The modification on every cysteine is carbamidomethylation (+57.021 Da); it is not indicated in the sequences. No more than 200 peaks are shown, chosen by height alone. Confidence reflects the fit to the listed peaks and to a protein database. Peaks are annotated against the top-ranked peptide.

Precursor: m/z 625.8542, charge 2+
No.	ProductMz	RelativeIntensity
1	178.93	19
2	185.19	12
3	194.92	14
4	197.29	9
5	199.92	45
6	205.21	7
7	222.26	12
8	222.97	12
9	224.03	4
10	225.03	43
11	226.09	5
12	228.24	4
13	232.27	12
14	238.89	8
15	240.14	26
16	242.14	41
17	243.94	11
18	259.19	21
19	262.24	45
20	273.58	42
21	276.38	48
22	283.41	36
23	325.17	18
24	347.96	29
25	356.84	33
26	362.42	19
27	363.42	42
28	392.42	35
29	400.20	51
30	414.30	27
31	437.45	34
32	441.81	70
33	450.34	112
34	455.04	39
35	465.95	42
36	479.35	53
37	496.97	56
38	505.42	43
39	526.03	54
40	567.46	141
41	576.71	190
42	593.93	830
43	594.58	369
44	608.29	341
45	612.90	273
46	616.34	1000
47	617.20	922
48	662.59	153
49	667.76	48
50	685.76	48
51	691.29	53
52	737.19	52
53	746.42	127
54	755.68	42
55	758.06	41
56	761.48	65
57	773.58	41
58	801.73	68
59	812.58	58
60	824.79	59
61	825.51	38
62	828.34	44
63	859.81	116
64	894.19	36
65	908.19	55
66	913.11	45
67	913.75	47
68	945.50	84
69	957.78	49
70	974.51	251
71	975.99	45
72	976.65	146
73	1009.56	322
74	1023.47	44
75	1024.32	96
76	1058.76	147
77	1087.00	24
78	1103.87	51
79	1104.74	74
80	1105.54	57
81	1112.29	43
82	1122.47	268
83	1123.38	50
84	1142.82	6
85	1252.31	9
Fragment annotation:
276.38,y2 +EK
363.42,y3 +S
450.34,y4 +S
662.59,y6 +VL
761.48,y7 +V
455.04,y8++ +M[Oxidation]
1009.56,y9 +T
505.42,y9++
1122.47,y10 +L
242.14,b2 +KL
801.73,b7
259.19,y2-NH3
957.78,b9-H2O
773.58,a7
1123.38,y10 isotope
Candidate: KLTM[Oxidation]VVLSSEK
Confidence: 0.99
Modifications: oxidation on M4
Formula: C54H99N13O18S
Intensity explained: 16%
Bond coverage: 8 of 10
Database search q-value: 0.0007
Protein's organism: Homo sapiens
Measured neutral mass: 1249.694 Da
Order taken from the database: V6-L7, E10-K11

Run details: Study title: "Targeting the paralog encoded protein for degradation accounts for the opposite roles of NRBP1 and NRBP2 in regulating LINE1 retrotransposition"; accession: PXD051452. Taxonomy: Homo sapiens. Experimental condition: strain: MCF-7; material: cells; extract: immunoprecipitate, in-gel trypsin digest. The proteins had been digested by trypsin. The fragment scans are low resolution (about ±0.5 m/z).